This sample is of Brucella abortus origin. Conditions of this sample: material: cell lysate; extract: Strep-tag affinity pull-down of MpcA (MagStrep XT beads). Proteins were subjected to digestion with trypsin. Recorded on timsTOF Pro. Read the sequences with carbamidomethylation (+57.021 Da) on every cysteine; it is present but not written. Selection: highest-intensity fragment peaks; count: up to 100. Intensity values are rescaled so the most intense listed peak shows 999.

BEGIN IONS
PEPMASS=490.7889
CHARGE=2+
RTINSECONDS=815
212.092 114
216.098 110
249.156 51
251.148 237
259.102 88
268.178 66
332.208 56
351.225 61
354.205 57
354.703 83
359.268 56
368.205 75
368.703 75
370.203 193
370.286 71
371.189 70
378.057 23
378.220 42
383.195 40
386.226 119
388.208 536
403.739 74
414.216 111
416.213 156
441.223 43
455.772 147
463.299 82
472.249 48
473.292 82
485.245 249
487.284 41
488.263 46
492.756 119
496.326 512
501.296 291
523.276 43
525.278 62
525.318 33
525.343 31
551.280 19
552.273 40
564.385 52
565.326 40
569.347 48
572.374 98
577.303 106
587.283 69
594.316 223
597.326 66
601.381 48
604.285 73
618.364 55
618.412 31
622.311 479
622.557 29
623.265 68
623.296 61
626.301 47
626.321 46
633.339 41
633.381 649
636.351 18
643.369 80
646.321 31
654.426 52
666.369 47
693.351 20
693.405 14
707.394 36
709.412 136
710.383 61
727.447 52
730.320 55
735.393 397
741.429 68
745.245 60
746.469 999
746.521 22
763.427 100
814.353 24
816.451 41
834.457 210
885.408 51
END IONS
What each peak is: 359.268 y3; 496.326 y4; 633.381 y5; 746.469 y6; 485.245 b4; 622.311 b5; 735.393 b6; 368.205 b6(2+); 834.457 b7; 816.451 b7-H2O; 594.316 a5; 388.208 int. LHH; 414.216 int. YLH; 501.296 int. LHHL
Candidates: {"AYLHHLVK": "99%"}
Modifications: none
Calculated monoisotopic mass: 979.5603 Da
Error: +3.0 ppm
Explained intensity: 52%
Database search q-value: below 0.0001
Order not shown by the fragments: A1-Y2